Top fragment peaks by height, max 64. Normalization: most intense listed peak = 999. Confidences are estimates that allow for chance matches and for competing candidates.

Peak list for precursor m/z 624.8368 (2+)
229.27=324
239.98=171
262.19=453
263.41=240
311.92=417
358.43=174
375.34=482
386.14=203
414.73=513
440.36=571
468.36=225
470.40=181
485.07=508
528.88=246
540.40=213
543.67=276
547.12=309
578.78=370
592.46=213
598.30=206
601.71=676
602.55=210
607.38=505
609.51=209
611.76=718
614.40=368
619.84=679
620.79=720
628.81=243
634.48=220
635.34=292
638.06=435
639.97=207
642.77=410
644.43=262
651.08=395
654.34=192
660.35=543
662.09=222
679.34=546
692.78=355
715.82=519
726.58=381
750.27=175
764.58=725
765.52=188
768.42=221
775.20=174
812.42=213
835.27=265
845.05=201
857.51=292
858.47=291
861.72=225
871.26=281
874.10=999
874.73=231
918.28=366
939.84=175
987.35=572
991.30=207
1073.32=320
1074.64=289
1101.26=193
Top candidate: VANEAEFILSR
Match confidence: medium
Competing matches: none in contention
Peaks accounted for:
262.19	y2
375.34	y3
386.14	a4
468.36	b5-NH3
470.40	y4-H2O
614.40	b6
635.34	y5
764.58	y6
765.52	y6 13C
835.27	y7
857.51	b8-NH3
987.35	b9
1074.64	b10

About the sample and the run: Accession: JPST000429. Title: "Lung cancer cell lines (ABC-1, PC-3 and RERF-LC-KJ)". The sample was obtained from Homo sapiens. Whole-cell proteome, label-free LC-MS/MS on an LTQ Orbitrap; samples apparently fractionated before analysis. The sample: strain: RERF-LC-KJ; material: cells; health: lung adenocarcinoma. Digested with trypsin. Mass spectrometer: LTQ Orbitrap. Fragmentation method: CID. Fragments were measured at unit resolution, so match them within 0.5 m/z.